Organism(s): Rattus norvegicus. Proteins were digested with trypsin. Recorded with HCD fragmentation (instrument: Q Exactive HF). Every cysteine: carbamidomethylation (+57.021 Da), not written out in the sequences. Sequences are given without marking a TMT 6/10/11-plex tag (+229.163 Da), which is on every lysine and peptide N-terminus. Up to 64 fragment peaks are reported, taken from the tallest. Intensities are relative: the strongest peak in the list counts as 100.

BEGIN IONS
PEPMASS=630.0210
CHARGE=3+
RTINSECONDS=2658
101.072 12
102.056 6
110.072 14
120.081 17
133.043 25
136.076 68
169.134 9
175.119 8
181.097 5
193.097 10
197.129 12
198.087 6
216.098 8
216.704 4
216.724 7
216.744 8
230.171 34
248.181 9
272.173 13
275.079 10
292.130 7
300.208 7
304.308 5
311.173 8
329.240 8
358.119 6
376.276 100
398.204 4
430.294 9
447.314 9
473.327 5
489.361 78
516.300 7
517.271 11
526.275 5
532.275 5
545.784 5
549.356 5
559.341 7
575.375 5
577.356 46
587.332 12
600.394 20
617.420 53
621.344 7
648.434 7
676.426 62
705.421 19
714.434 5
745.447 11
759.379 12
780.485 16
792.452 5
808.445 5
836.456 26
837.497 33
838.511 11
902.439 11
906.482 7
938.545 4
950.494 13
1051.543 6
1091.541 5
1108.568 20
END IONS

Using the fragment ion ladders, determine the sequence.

Precursor m/z = 630.0210, charge = 3+, neutral mass = 1887.041 Da.

In the y series, reading runs from the C-terminus and begins at water plus a proton (19.018):
y1 376.276: +357.258 = K(+229.16)
y2 489.361: +113.085 = L/I
y3 617.420: +128.059 = Q
y4 780.485: +163.065 = Y
y5 837.497: +57.012 = G
y6 938.545: +101.048 = T
What is left from the last y ion to MH+: 949.50 = an unassigned stretch

Reading the b ions from the N-terminus, with a proton (1.007) as the start:
b1 329.240: +328.233 = V with the terminal +229.16
b3 577.356: +248.116 = possibly F + T
b4 676.426: +99.070 = V
b5 836.456: +160.030 = C(+57.02)
b6 950.494: +114.038 = N
b7 1051.543: +101.049 = T
b8 1108.568: +57.025 = G

These steps get as far as V[248.116]VCNTGYQLK, leaving the gaps open. Read L as L or I.

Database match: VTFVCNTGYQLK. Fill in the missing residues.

TF weighs 248.116, for the gap of 248.116.
Peptide mass: 1887.033 Da (calculated).

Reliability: 99%
Ion assignments:
101.072	immonium Q
120.081	immonium F
133.043	immonium C(cam)
136.076	immonium Y
198.087	internal NT-H2O
216.098	internal NT
230.171	cleaved tag
292.130	internal YQ
329.240	b1
376.276	y1
489.361	y2
549.356	a3
559.341	b3-H2O
577.356	b3
600.394	y3-NH3
617.420	y3
648.434	a4
676.426	b4
780.485	y4
836.456	b5
837.497	y5
938.545	y6
950.494	b6
1051.543	b7
1091.541	b8-NH3
1108.568	b8